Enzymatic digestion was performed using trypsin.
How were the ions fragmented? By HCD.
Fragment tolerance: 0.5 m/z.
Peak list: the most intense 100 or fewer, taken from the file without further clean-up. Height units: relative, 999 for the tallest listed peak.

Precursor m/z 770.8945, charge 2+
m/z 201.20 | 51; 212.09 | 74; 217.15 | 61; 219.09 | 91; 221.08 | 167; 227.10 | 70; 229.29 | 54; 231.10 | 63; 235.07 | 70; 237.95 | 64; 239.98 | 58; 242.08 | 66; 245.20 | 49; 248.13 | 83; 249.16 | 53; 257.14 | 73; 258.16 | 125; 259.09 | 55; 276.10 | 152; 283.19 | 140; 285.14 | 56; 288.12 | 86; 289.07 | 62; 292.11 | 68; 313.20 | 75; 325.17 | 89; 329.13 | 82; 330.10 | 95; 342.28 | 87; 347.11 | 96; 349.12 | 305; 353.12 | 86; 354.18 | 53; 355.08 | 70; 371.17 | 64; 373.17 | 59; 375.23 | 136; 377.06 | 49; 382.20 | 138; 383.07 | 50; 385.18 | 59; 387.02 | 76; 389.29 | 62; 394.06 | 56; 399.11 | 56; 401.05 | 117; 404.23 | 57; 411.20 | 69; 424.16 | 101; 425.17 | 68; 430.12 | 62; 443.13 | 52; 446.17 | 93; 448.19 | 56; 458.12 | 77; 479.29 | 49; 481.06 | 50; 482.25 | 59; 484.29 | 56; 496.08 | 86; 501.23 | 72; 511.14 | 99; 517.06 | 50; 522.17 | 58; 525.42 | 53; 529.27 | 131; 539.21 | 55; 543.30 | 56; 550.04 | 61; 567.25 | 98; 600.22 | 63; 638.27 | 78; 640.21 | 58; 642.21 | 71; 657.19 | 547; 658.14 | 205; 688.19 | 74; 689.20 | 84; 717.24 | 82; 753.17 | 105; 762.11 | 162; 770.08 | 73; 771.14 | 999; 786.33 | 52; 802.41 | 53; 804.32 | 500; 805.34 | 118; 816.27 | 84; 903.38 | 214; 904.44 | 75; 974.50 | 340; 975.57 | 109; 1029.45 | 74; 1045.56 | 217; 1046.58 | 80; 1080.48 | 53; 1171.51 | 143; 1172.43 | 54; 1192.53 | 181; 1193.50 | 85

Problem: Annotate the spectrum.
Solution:
m/z 657.19: y6
m/z 804.32: y7
m/z 974.50: y9
m/z 349.12: b3
m/z 1045.56: y10
m/z 903.38: y8
m/z 658.14: y6 13C
m/z 1192.53: y11
m/z 221.08: b2
m/z 762.11: prec-H2O++
m/z 276.10: y2
m/z 375.23: y3
m/z 258.16: y2-H2O
m/z 805.34: y7 13C
m/z 975.57: y9 13C
m/z 567.25: b5
m/z 446.17: y4
m/z 1193.50: y11 13C
m/z 1046.58: y10 13C
m/z 638.27: b6
m/z 904.44: y8 13C
m/z 543.30: y5-NH3
m/z 539.21: a5

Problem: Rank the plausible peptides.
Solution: GYQFAAVFPNAVEK
Assignment confidence: 99%

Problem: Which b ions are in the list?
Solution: b2, b3, b5 and b6.

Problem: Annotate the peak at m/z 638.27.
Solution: The ion at m/z 638.27 is b6, corresponding to the first 6 residues (GYQFAA), charge 1+.

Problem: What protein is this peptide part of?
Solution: Uncharacterized protein YdhI (ydhI, O05501), residues 118 to 131.

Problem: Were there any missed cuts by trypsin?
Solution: Count: 0.